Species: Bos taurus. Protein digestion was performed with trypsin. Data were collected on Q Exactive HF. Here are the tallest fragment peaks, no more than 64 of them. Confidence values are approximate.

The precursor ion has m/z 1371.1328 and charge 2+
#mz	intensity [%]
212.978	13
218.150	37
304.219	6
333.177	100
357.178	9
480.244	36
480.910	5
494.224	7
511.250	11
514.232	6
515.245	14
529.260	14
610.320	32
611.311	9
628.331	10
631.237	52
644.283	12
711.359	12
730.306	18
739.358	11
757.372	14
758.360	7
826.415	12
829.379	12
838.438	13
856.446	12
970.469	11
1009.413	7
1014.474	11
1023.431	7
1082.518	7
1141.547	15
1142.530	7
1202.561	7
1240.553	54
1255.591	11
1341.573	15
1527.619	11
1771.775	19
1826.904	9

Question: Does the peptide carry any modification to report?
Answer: Yes, the peptide carries trioxidation on C21.

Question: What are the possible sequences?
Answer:
1. IDATQVEVNPFGETPEGQVVC(triox)FDAK, good, 90%

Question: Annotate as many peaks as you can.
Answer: 218.150 y2, 333.177 y3, 357.178 int. QVE, 480.244 y4, 511.250 b5-H2O, 529.260 b5, 610.320 b6-H2O, 611.311 b6-NH3, 628.331 b6, 631.237 y5, 730.306 y6, 739.358 b7-H2O, 757.372 b7, 829.379 y7, 838.438 b8-H2O, 856.446 b8, 970.469 b9, 1014.474 y9, 1240.553 y11, 1341.573 y12, 1771.775 y16

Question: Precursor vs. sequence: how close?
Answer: The m/z should be 1371.1342 in theory, so the error is -1.0 ppm.